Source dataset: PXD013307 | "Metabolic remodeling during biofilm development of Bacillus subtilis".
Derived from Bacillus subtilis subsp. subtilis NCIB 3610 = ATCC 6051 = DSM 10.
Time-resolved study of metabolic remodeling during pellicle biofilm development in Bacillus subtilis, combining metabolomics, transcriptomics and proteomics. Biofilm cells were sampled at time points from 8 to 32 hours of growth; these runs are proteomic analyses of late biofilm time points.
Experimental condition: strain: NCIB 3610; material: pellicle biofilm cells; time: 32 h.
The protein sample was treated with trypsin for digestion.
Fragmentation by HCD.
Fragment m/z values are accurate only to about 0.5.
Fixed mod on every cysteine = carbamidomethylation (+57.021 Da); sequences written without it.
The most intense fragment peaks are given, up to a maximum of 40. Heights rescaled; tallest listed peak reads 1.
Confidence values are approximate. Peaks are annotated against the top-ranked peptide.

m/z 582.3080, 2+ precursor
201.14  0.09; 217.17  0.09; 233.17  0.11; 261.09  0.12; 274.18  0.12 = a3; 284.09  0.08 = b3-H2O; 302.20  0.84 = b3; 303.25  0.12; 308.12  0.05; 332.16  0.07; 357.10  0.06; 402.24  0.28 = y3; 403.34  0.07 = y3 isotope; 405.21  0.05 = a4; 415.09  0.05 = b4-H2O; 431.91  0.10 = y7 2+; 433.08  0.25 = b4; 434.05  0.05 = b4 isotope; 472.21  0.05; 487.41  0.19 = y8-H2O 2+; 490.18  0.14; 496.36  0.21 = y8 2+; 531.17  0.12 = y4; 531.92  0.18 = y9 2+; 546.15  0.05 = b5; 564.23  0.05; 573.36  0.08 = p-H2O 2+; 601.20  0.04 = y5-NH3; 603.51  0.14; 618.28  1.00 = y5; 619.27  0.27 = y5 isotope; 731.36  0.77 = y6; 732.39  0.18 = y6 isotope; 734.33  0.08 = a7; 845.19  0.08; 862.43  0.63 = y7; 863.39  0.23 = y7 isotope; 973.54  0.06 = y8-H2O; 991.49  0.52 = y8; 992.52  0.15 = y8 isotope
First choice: TAEMISEVRK
Probability: 99%
Other candidates: n/a
Chemical formula: C48H86N14O17S
Monoisotopic mass: 1162.6016 Da
Matched intensity: 85%
Bond coverage: 7 of 9
Protein: 4-hydroxy-tetrahydrodipicolinate reductase (dapB, P42976)
Location: 171-180
Observed mass: 1162.601 Da
Order not fixed by the main ion series: V8-K10